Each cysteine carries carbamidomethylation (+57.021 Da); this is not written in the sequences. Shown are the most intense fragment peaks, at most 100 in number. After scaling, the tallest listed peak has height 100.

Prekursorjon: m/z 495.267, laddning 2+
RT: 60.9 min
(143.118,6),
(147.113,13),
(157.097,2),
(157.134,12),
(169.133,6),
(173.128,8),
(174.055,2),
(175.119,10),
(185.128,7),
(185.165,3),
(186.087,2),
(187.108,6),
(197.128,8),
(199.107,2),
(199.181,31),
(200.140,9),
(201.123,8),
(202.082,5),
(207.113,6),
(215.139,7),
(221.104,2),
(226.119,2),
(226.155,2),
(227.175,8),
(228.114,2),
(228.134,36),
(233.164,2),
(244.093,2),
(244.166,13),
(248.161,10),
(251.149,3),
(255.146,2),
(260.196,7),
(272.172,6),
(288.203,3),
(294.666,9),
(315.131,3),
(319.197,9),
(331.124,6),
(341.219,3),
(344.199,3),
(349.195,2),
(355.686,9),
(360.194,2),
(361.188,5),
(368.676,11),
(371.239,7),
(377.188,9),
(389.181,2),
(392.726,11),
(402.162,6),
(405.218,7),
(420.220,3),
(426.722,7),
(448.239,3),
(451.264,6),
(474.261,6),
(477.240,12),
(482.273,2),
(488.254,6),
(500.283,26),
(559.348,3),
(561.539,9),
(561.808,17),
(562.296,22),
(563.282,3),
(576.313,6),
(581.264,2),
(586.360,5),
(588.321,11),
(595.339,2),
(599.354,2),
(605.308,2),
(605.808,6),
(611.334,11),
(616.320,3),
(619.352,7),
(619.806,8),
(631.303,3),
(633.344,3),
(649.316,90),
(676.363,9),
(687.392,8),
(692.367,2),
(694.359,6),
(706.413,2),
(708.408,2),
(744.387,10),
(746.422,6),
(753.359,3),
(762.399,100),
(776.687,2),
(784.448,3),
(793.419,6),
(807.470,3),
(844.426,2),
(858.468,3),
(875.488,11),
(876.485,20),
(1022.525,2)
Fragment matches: y1 +K at 147.113, y2 +T at 248.161, y3 +A at 319.197, y4 +E at 448.239, y6 +SN at 649.316, y7 +L at 762.399, y8 +I at 875.488, b2 +(carb)-AI at 228.134, b3 +L at 341.219, y6-H2O at 631.303, y7-H2O at 744.387, a2 at 200.140, internal NEA at 315.131, internal SNE at 331.124, internal SNEA at 402.162
ID: (carb)-AILSNEATK
ID confidence: almost certain
Modifications: carbamylation on the N-terminus
Formula: C41H72N12O16
Calculated mass: 988.5189 Da
Intensity explained: 37%
Bond coverage: 7 of 8
Protein: Ubiquitin-like modifier-activating enzyme 6 (UBA6, A0AVT1)
Neutral mass: 988.519 Da
Residues whose order the peaks leave open: S4-N5

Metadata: Sample species: Homo sapiens. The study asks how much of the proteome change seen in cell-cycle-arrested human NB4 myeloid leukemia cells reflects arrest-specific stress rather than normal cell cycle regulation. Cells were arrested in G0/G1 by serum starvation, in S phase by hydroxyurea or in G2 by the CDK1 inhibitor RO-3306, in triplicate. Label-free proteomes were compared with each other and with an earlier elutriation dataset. Recorded for this sample: strain: NB4; material: cells; medium: RPMI-1640; method: label-free nanoLC-MS/MS, Q Exactive, Top10 HCD. Digested with trypsin. Method used for fragmentation: HCD.